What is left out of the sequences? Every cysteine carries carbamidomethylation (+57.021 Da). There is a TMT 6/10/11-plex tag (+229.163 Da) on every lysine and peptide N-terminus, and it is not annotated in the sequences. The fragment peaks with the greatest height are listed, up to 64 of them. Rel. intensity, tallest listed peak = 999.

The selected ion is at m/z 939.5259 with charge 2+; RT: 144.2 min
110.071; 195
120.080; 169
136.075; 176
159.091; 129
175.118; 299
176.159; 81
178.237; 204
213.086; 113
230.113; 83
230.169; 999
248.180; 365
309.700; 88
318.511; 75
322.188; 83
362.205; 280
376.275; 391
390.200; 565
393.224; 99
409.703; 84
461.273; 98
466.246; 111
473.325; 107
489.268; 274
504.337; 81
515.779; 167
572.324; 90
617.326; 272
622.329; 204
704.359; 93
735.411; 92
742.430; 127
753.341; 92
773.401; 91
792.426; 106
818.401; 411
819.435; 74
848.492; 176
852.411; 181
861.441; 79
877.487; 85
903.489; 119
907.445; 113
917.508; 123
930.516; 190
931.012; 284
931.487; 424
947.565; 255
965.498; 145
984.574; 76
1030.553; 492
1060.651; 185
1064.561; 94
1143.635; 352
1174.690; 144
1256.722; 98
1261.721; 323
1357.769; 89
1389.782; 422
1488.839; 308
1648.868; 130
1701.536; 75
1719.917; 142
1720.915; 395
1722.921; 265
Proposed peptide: CVQSNIVLLTQAFR (0.99)
PTMs: only the fixed ones | Formula: C80[13C]4H141N22[15N]O23S | Theoretical neutral mass: 1877.0396 Da | Mass error: -1.2 ppm | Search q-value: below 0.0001 | Protein: glutaminase (GLS, A0ABI7ZHV7) | Position in protein: 206-219 | Organism: Felis catus
Explained peaks:
* 120.080 = F immonium
* 175.118 = y1
* 230.113 = int. TQ
* 230.169 = tag ion
* 322.188 = y2
* 362.205 = a1
* 390.200 = b1
* 393.224 = y3
* 461.273 = a2
* 489.268 = b2
* 617.326 = b3
* 622.329 = y5
* 704.359 = b4
* 735.411 = y6
* 818.401 = b5
* 848.492 = y7
* 903.489 = a6
* 930.516 = parent-H2O(2+)
* 931.012 = parent-NH3(2+)
* 931.487 = b6
* 947.565 = y8
* 1030.553 = b7
* 1060.651 = y9
* 1143.635 = b8
* 1174.690 = y10
* 1256.722 = b9
* 1261.721 = y11
* 1357.769 = b10
* 1389.782 = y12
* 1488.839 = y13

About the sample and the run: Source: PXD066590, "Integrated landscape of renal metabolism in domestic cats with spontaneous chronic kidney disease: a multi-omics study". The sample originates from Felis catus. Experimental condition: material: kidney cortex. Digestion of the proteins employed trypsin. Spectra from Orbitrap Fusion Lumos.